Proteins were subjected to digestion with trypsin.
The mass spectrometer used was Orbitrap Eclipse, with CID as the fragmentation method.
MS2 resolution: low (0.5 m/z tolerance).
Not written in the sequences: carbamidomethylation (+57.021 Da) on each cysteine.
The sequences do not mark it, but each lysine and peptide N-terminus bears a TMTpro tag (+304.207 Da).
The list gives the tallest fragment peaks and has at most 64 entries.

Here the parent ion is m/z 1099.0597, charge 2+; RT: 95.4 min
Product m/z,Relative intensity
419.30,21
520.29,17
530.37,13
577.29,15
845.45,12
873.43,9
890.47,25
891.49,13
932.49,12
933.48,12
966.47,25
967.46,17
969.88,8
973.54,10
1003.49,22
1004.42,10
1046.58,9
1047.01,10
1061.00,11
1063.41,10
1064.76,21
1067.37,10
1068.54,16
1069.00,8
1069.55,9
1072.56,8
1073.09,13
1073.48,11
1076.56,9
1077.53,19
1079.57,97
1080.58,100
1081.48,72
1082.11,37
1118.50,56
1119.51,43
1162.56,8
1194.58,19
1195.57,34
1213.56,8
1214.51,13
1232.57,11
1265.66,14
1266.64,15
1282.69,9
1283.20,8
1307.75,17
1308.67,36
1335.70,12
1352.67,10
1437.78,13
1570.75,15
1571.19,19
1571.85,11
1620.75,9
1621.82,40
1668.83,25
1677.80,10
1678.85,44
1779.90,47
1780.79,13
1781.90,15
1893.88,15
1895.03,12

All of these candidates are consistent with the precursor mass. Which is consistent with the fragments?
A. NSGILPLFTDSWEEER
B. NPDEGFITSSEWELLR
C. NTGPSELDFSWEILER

Answer C: NTGPSELDFSWEILER. The matched b and y ions number 2 for A, 8 for B and 18 for C.

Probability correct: 0.99
Interpreted peaks: 530.37 [y4], 845.45 [y6], 932.49 [y7], 1079.57 [y8], 1194.58 [y9], 1307.75 [y10], 1620.75 [y13], 1677.80 [y14], 419.30 [b1], 520.29 [b2], 577.29 [b3], 890.47 [b6], 1003.49 [b7], 1118.50 [b8], 1265.66 [b9], 1352.67 [b10], 1893.88 [b14], 873.43 [b6-NH3], 1335.70 [b10-NH3], 891.49 [b6 M+1], 1004.42 [b7 M+1], 1119.51 [b8 M+1], 1895.03 [b14 M+1]